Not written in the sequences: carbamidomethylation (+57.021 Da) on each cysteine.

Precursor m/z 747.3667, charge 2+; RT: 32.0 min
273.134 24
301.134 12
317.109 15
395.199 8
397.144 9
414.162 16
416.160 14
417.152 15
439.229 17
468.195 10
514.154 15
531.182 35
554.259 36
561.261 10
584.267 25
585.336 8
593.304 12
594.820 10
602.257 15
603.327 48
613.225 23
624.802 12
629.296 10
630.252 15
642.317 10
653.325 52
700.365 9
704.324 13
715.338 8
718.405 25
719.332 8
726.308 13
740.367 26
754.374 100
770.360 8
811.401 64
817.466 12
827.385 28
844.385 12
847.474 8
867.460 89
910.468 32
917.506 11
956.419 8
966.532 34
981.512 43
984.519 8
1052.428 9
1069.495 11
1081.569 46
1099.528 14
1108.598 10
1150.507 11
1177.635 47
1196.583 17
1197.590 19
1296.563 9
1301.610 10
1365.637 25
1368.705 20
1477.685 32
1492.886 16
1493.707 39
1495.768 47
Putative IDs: {"SNDPVAVAFADM(ox)LK": "99%"}
Formula: C65H104N16O22S; Calculated monoisotopic mass: 1492.7232 Da; Precursor mass error: -2.9 ppm; Cleavages seen: 7 of 13; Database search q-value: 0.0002; Source protein: Tropomodulin-3 (Tmod3, Q9JHJ0)
Identified fragments:
- b3, 317.109
- b4, 414.162
- b6, 584.267
- internal PVAVAF, 585.336
- y5, 593.304
- y6, 740.367
- b8, 754.374
- y7, 811.401
- y8, 910.468
- y9-CH4SO, 917.506
- y9, 981.512
- b11-H2O, 1069.495
- y11, 1177.635

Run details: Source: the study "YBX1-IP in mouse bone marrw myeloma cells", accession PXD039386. Sample species: Mus musculus. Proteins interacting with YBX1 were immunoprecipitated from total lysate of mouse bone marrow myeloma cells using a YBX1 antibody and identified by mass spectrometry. The sample was digested using trypsin. Fragmentation: CID; instrument: Q Exactive HF.